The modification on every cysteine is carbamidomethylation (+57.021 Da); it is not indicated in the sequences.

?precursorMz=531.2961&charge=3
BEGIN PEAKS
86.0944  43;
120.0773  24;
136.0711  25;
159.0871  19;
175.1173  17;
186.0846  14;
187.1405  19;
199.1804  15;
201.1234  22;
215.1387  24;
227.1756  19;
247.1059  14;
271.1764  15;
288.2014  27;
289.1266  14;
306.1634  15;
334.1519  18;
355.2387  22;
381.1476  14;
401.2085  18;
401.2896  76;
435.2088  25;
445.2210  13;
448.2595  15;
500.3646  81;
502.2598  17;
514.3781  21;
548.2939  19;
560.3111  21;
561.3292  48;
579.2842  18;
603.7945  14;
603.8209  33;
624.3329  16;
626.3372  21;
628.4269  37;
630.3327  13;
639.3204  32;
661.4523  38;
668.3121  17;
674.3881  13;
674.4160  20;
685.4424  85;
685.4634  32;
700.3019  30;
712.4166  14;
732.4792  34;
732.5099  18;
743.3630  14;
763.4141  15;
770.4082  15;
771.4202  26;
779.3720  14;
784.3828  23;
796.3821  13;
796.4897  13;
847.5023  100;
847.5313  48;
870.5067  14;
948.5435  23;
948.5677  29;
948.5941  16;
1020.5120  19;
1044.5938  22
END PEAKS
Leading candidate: WFTLSSGQGQVLLR
Match confidence: 0.99
Modified residues: none
Error: +9.2 ppm
Backbone bonds with an ion: 11 of 13
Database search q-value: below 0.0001
Protein match: Extended synaptotagmin-1 (ESYT1, Q9BSJ8)
Residues: 894-907
Measured neutral mass: 1590.866 Da
Order not fixed by the main ion series: W1-F2
What each peak is: [(86.09, "L/I immonium"), (175.12, "y1"), (271.18, "y2-NH3"), (288.20, "y2"), (306.16, "a2"), (334.15, "b2"), (401.29, "y3"), (435.21, "b3"), (500.36, "y4"), (548.29, "b4"), (628.43, "y5"), (685.44, "y6"), (779.37, "b7"), (870.51, "y8"), (1044.59, "y10")]

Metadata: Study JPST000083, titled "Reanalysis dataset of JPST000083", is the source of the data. The sample is from Homo sapiens. Sample conditions: strain: 414C2 induced pluripotent stem cell line; material: cells. The peptides come from proteins digested with trypsin. Instrument for these spectra: TripleTOF 5600.